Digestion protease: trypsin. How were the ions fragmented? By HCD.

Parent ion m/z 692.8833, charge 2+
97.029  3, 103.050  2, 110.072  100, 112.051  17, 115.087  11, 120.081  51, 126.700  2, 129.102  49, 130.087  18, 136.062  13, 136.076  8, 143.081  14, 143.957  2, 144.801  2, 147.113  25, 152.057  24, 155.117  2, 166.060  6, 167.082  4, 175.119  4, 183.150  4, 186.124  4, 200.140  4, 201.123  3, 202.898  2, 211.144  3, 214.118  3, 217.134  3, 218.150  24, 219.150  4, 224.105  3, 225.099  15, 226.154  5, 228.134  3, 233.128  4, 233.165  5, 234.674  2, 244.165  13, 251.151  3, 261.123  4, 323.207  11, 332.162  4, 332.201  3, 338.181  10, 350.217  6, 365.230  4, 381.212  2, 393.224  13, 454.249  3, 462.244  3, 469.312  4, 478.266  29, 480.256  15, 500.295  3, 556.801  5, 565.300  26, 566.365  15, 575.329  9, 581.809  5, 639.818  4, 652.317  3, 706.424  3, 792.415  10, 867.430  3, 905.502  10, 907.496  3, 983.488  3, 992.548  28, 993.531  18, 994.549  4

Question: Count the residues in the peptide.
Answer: 12 residues long.

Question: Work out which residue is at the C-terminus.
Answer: Lysine, symbol K.

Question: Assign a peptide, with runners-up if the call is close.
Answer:
1. [Carbamyl]-VIHSILNSPYAK (confident)

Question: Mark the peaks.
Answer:
110.072  immonium H
115.087  a(1)
129.102  y(1)-18
130.087  y(1)-17
136.076  immonium Y
143.081  b(1)
147.113  y(1)
200.140  y(2)-18
201.123  y(2)-17
218.150  y(2)
225.099  int HS
228.134  int LN
233.128  int PY-28
251.151  int IH
261.123  int PY
332.162  int PYA
338.181  int IHS
365.230  a(3)
381.212  y(3)
393.224  b(3)
454.249  b(8)^2
462.244  b(4)-18
478.266  y(4)
480.256  b(4)
565.300  y(5)
575.329  b(5)-18
706.424  b(6)
792.415  y(7)
905.502  y(8)
907.496  b(8)
992.548  y(9)

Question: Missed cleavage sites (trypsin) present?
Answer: No.

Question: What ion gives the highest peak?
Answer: mz=110.072; ion=immonium H; description=the immonium ion of histidine